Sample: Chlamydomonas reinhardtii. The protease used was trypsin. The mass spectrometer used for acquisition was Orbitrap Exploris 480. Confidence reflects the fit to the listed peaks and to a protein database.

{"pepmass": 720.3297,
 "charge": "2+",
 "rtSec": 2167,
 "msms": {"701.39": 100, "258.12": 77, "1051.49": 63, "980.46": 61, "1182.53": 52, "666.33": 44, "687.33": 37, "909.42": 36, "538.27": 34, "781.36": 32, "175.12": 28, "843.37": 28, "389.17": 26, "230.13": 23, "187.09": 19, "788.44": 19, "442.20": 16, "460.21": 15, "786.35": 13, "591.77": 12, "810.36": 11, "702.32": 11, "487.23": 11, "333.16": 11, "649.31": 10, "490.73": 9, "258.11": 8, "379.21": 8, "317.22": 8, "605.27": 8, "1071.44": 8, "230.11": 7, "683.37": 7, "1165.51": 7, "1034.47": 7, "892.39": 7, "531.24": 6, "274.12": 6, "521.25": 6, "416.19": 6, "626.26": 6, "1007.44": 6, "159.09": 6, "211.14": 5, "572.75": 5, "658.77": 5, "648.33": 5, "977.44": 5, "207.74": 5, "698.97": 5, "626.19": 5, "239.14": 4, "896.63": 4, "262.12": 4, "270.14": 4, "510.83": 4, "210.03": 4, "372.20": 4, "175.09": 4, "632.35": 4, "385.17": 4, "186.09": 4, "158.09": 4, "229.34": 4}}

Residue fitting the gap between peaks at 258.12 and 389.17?
Taking the difference yields 131.05, in agreement with methionine (M), residue mass 131.04.

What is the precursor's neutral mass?
1438.645 Da, which is the difference m/z − 1.00728 multiplied by 2.

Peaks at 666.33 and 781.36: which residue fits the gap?
Difference 115.03, in line with aspartate (D) (residue mass 115.03).

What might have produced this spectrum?
1. AWMAAQDQPHER	0.99

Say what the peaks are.
258.12 = b2, 1051.49 = y9, 980.46 = y8, 1182.53 = y10, 666.33 = y5, 909.42 = y7, 538.27 = y4, 781.36 = y6, 175.12 = y1, 389.17 = b3, 230.13 = a2, 442.20 = b4-H2O, 460.21 = b4, 591.77 = y10 2+, 649.31 = y5-NH3, 490.73 = y8 2+, 1165.51 = y10-NH3, 1034.47 = y9-NH3, 892.39 = y7-NH3, 531.24 = b5, 274.12 = internal MAA, 521.25 = y4-NH3, 159.09 = W immonium, 648.33 = y5-H2O, 158.09 = y1-NH3

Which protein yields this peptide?
Photosystem II D2 protein (psbD, P06007), residues 327 to 338.

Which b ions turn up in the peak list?
b2, b3, b4 and b5.